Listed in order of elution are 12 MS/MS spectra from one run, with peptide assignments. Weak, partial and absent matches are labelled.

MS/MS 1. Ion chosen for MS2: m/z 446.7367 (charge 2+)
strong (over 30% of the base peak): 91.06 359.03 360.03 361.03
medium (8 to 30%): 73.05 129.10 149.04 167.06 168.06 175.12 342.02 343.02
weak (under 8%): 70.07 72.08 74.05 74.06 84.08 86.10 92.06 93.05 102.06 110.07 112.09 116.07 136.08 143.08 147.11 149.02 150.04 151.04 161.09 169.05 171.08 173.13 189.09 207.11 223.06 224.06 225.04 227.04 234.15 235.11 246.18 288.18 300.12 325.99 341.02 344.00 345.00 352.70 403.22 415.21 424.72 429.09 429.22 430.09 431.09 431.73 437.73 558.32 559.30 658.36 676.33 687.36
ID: STELMRR
Conf.: 0.90
PTMs: none; Elemental formula: C35H65N13O12S; Calculated mass: 891.4596 Da; From protein: Thymidine kinase, cytosolic (TK1, P04183); Taxon: Homo sapiens
Peak labels:
74.06,immonium T
86.10,immonium L/I
102.06,immonium E
112.09,immonium R-NH3
161.09,a2
171.08,b2-H2O
175.12,y1
189.09,b2
288.18,y4 2+
300.12,b3-H2O
352.70,y5 2+
403.22,y6 2+
437.73,precursor-H2O 2+
558.32,y4-NH3
687.36,y5-NH3

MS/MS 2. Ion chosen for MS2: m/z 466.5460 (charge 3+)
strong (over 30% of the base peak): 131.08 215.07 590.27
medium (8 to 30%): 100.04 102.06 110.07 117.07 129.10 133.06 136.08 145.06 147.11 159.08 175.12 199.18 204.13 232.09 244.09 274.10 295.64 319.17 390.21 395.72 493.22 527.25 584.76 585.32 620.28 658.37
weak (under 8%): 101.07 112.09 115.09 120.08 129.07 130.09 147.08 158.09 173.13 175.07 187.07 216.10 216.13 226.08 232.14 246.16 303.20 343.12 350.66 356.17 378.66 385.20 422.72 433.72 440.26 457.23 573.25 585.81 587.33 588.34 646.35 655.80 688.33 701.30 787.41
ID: SAADARYEAACNR
Conf.: 0.90
PTMs: none; Elemental formula: C55H88N20O21S; Calculated mass: 1396.6154 Da; From protein: Integrin-linked kinase-associated serine/threonine phosphatase 2C (ILKAP, Q9H0C8); Taxon: Homo sapiens
Peak labels:
102.06,immonium E
112.09,immonium R-NH3
131.08,a2
136.08,immonium Y
158.09,y1-NH3
159.08,b2
175.12,y1
527.25,y9 2+
584.76,y10 2+
620.28,y11 2+
655.80,y12 2+

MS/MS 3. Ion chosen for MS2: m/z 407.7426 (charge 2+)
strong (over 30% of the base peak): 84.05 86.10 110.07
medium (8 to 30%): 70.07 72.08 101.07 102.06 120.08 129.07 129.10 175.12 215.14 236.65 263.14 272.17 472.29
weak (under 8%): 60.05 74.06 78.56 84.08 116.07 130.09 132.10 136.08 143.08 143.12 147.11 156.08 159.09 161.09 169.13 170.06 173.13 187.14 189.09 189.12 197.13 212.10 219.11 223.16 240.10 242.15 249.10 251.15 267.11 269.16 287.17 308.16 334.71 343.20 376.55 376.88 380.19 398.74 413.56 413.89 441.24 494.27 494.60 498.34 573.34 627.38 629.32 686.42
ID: GALTPSIR
Conf.: 0.90
PTMs: none; Elemental formula: C35H63N11O11; Calculated mass: 813.4709 Da; From protein: E3 ubiquitin-protein ligase SIAH2 (SIAH2, O43255); Taxon: Homo sapiens
Peak labels:
60.05,immonium S
70.07,immonium P
74.06,immonium T
86.10,immonium L/I
101.07,a2
129.07,b2
175.12,y1
187.14,int LT-CO
197.13,int LT-H2O
215.14,int LT
236.65,y4 2+
242.15,b3
287.17,y5 2+
334.71,y6-H2O 2+
343.20,b4
398.74,precursor-H2O 2+
472.29,y4
573.34,y5
686.42,y6

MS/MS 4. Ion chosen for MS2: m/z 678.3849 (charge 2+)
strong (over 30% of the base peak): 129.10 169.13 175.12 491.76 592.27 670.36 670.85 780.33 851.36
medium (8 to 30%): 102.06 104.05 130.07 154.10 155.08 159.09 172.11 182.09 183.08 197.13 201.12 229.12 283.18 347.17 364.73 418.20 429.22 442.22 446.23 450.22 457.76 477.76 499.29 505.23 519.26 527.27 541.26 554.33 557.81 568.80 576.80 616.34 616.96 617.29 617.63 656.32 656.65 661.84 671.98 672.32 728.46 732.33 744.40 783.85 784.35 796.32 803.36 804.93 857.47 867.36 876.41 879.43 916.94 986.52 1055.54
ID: AGLKELQAVSPSR
Conf.: 0.90
PTMs: none; Elemental formula: C58H102N18O19; Calculated mass: 1354.7569 Da; From protein: Asparagine synthetase domain-containing protein 1 (ASNSD1, Q9NWL6); Taxon: Homo sapiens
Peak labels:
102.06,immonium E
175.12,y1
446.23,y4
499.29,b5
557.81,y10 2+
616.34,y6
744.40,y7
986.52,y9

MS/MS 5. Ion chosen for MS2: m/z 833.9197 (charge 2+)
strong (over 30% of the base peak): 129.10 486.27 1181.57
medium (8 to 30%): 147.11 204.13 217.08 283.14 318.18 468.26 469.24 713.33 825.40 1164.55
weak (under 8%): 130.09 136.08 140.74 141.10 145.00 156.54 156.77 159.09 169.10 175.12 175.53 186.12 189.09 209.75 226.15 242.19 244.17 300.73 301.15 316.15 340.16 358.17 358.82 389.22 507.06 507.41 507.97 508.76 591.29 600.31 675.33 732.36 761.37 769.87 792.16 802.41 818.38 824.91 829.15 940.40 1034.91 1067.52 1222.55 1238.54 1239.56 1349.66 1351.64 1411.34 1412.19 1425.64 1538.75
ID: KLWGDRYFDPANGK
Conf.: 0.99
PTMs: none; Elemental formula: C77H111N21O21; Calculated mass: 1665.8263 Da; From protein: Elongation factor 2 (EEF2, P13639); Taxon: Homo sapiens
Peak labels:
129.10,y1-H2O
130.09,y1-NH3
136.08,immonium Y
141.10,int PA-CO
147.11,y1
159.09,immonium W
169.10,int PA
186.12,y2-H2O
204.13,y2
242.19,b2
283.14,int PAN
301.15,y3-NH3
318.18,y3
340.16,int PANG
389.22,y4
468.26,b4-NH3
469.24,y5-NH3
486.27,y5
591.29,b9 2+
600.31,b5
675.33,b11 2+
713.33,y12 2+
732.36,b12 2+
761.37,y13-NH3 2+
769.87,y13 2+
824.91,precursor-H2O 2+
825.40,precursor-NH3 2+
1067.52,y9
1164.55,b9-NH3
1181.57,b9
1222.55,y11-NH3
1239.56,y11
1349.66,b11
1425.64,y12
1538.75,y13

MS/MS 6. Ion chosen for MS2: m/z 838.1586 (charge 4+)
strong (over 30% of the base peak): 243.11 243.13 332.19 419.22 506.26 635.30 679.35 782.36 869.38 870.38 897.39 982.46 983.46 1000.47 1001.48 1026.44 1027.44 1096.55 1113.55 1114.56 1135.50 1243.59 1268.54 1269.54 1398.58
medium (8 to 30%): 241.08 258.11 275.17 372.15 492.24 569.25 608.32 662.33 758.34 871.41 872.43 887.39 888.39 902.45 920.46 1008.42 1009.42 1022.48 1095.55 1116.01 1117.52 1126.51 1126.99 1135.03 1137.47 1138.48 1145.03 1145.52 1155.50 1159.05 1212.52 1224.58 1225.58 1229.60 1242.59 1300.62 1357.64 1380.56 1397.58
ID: QHTLQAPGSISSVCLELYESDGKNSAKEETK
Conf.: 0.60
Also possible: something else (confidence 0.40)
Peak labels:
608.32,b5
662.33,b6-NH3
679.35,b6
902.45,b9-H2O
920.46,b9
1022.48,y18 2+
1159.05,y21 2+
Probably mixed in: EIETYHNLLEGGQEDFESSGAGK, 3+, precursor 837.38. Ions: b2 243.13, y3 275.17, y4 332.19, y5 419.22, y6 506.26, y7 635.30, y8 782.36, b7 887.39, y9 897.39, b8 1000.47, y10 1026.44, b9 1113.55, b10 1242.59, y13 1268.54, y14 1397.58

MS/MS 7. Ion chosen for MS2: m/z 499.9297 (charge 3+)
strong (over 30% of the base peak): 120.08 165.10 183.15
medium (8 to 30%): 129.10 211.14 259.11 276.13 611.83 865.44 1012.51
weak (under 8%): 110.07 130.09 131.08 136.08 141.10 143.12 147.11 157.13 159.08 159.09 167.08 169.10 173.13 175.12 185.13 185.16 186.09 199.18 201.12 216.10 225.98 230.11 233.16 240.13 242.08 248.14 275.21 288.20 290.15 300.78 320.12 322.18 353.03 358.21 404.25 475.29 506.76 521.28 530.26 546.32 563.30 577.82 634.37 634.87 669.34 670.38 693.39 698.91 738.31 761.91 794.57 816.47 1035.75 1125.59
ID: FQPLFGDFAAEKK
Conf.: 0.99
PTMs: none; Elemental formula: C72H104N16O19; Calculated mass: 1496.7664 Da; From protein: Ribosome biogenesis regulatory protein homolog (RRS1, Q15050); Taxon: Homo sapiens
Peak labels:
120.08,immonium F
129.10,y1-H2O
130.09,y1-NH3
147.11,y1
183.15,int PL-CO
211.14,int PL
248.14,a2
259.11,b2-NH3
275.21,y2
276.13,b2
320.12,int FGD
358.21,int PLF
404.25,y3
475.29,y4
506.76,y9 2+
530.26,int PLFGD
546.32,y5
563.30,y10 2+
611.83,y11 2+
693.39,y6
865.44,y8
1012.51,y9
1125.59,y10

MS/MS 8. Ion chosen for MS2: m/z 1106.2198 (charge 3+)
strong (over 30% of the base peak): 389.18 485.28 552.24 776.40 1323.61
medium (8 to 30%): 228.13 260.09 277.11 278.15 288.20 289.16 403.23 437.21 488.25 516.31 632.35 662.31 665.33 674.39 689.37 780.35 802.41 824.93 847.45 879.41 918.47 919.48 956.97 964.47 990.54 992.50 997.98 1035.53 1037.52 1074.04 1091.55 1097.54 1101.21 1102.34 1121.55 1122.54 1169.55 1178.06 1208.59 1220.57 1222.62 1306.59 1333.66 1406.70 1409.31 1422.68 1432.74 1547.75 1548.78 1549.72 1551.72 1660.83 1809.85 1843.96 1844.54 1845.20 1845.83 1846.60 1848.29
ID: LVSQTGPVHAPIFTMSVEVDGNSFEASGPSKK
Conf.: 0.90
PTMs: none; Elemental formula: C146H230N38O48S; Calculated mass: 3315.6445 Da; From protein: Interleukin enhancer-binding factor 3 (ILF3, Q12906); Taxon: Homo sapiens
Peak labels:
516.31,y5
662.31,y13 2+
674.39,y7
824.93,b16-H2O 2+
990.54,b10
1037.52,y10
1208.59,y12
1306.59,y13-NH3
1323.61,y13
1422.68,y14
1551.72,y15

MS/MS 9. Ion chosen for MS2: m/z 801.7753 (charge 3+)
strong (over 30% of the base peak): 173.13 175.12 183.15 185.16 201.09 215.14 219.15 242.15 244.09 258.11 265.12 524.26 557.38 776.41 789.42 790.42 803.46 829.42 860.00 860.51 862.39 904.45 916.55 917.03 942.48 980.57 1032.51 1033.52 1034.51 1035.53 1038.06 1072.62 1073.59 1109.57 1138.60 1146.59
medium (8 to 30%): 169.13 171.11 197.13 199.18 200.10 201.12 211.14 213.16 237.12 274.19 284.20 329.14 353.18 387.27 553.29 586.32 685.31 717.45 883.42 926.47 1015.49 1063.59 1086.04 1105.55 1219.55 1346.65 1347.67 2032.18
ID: GAEADQIIEYLKQQVSLLKEK
Conf.: 0.90
PTMs: none; Elemental formula: C107H179N27O35; Calculated mass: 2402.3057 Da; From protein: Aminoacyl tRNA synthase complex-interacting multifunctional protein 1 (AIMP1, Q12904); Taxon: Homo sapiens
Peak labels:
258.11,b3
329.14,b4
685.31,b7
717.45,y6
803.46,y13 2+
860.00,y14 2+
916.55,y15 2+
980.57,y16 2+
1072.62,y9
1073.59,y18 2+

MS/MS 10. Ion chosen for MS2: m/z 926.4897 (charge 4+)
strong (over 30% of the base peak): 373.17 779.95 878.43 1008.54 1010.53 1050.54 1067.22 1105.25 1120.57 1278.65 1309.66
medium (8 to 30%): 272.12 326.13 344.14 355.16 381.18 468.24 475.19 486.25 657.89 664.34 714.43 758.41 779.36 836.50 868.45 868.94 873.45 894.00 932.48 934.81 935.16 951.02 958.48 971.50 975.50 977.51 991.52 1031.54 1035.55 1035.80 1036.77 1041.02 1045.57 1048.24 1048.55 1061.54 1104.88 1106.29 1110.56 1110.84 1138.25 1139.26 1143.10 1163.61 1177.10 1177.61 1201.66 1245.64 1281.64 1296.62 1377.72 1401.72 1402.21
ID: STTTIGLVQALGAHLYQNVFACVRQPSQGPTFGIK
Conf.: 0.90
PTMs: none; Elemental formula: C166H264N46O48S; Calculated mass: 3701.9352 Da; From protein: C-1-tetrahydrofolate synthase, cytoplasmic (MTHFD1, P11586); Taxon: Homo sapiens
Peak labels:
272.12,b3-H2O
373.17,b4-H2O
486.25,b5-H2O
868.45,y16 2+
873.45,y24 3+
934.81,y26 3+
977.51,y27 3+
1010.53,y28 3+
1031.54,y10
1048.24,y29 3+
1067.22,y30 3+
1120.57,y20 2+
1177.10,y21 2+
1177.61,y21 2+ isotope
1245.64,y22 2+
1309.66,y24 2+
1401.72,y26 2+

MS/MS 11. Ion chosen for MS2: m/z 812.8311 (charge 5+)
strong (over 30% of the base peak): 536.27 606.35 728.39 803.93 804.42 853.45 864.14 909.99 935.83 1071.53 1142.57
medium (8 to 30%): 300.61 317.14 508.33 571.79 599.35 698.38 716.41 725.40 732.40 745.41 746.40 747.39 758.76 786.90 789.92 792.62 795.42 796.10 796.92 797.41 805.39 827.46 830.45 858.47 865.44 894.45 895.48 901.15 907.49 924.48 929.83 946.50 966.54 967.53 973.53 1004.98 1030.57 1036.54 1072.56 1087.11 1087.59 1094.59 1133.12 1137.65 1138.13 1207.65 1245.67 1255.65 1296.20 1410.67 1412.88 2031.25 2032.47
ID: TLRVEEVEDAISQTSQTLQLLIEHDPVSQRLDQLR
Conf.: 0.99
PTMs: none; Elemental formula: C173H291N51O61; Calculated mass: 4059.1237 Da; From protein: LIM domain kinase 2 (LIMK2, P53671); Taxon: Homo sapiens
Peak labels:
317.14,int SQT
536.27,b9 2+
571.79,b10 2+
599.35,b5
606.35,y10 2+
728.39,b6
732.40,y12 2+
758.76,y19 3+
792.62,y34 5+
796.92,y13 2+
827.46,b7
830.45,y21 3+
853.45,y14 2+
864.14,y22 3+
909.99,y15 2+
935.83,y24 3+
966.54,y16 2+
973.53,y25 3+
1030.57,y17 2+
1071.53,b9
1087.11,y18 2+
1137.65,y19 2+
1142.57,b10
1255.65,b11

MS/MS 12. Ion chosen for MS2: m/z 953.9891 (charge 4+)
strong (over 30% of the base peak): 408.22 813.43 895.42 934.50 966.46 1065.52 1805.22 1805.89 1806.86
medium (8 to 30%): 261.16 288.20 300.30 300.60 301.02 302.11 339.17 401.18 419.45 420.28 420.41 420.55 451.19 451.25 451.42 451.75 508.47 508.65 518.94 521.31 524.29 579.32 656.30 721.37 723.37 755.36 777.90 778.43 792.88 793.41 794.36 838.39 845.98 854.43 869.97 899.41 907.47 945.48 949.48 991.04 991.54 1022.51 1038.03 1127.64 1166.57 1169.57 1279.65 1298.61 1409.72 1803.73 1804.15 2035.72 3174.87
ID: EVGRKPPTFGDASVIALELLNSGYEFDEGSIIFNK
Conf.: 0.90
PTMs: none; Elemental formula: C173H266N42O55; Calculated mass: 3811.9309 Da; From protein: ATP synthase F(1) complex subunit gamma, mitochondrial (ATP5F1C, P36542); Taxon: Homo sapiens
Peak labels:
261.16,y2
408.22,y3
518.94,b15 3+
521.31,y4
721.37,b14 2+
777.90,b15 2+
778.43,y7
794.36,y14-H2O 2+
813.43,b16 2+
869.97,b17 2+
934.50,b18 2+
949.48,precursor-H2O 4+
991.04,b19 2+
991.54,b19 2+ isotope
1022.51,y9
1166.57,b11-H2O
1169.57,y10
1279.65,y23 2+
1298.61,y11

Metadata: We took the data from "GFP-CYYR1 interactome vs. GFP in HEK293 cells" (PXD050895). This sample is of Homo sapiens origin. Sample details: strain: HEK293; material: cell lysate; extract: GFP-Trap affinity pull-down. Peptides were generated by digestion with trypsin. The instrument was Q Exactive HF-X, and the fragmentation method was HCD.